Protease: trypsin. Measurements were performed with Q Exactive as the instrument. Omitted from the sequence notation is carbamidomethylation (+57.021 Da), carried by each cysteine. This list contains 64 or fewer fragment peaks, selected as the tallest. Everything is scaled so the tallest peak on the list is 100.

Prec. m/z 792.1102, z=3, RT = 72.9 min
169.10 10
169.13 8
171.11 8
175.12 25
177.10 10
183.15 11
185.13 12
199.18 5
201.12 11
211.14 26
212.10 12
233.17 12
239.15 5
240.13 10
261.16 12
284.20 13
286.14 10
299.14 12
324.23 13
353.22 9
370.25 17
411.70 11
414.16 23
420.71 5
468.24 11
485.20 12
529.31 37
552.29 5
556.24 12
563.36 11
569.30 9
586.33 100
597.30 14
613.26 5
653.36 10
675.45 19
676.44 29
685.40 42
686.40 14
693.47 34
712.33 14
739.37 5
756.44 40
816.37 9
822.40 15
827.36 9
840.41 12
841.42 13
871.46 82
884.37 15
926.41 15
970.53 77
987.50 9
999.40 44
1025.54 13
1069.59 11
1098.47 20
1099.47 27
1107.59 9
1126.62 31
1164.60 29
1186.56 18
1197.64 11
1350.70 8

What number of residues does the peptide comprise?
Peptide length = 24 residues.

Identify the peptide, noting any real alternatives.
QKLPLIPNSDAAGVVDAVGPGVTR
Estimated probability: 0.99

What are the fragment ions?
mz,ion
586.33,y6
871.46,y9
970.53,y10
685.40,y7
756.44,y8
529.31,y5
693.47,b6
1126.62,y12
676.44,b6-NH3
211.14,internal LP
175.12,y1
675.45,b6-H2O
370.25,b3
841.42,y18^2+
324.23,internal LPL
212.10,internal PN
485.20,internal PNSDA
299.14,internal PNS
556.24,internal PNSDAA
183.15,internal LP-CO
1069.59,y11
563.36,b5-NH3
201.12,internal VT
653.36,b13^2+
240.13,b2-NH3
286.14,internal VDA
569.30,y6-NH3
353.22,b3-NH3
171.11,internal AV
239.15,b2-H2O

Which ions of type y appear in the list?
y1, y5, y6, y7, y8, y9, y10, y11, y12 and y18.

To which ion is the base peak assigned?
The ion y6 accounts for m/z 586.33: the last 6 residues (GPGVTR), charge 1+.

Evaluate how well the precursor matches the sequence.
The mass error is +3.0 ppm, as the calculated m/z is 792.1078.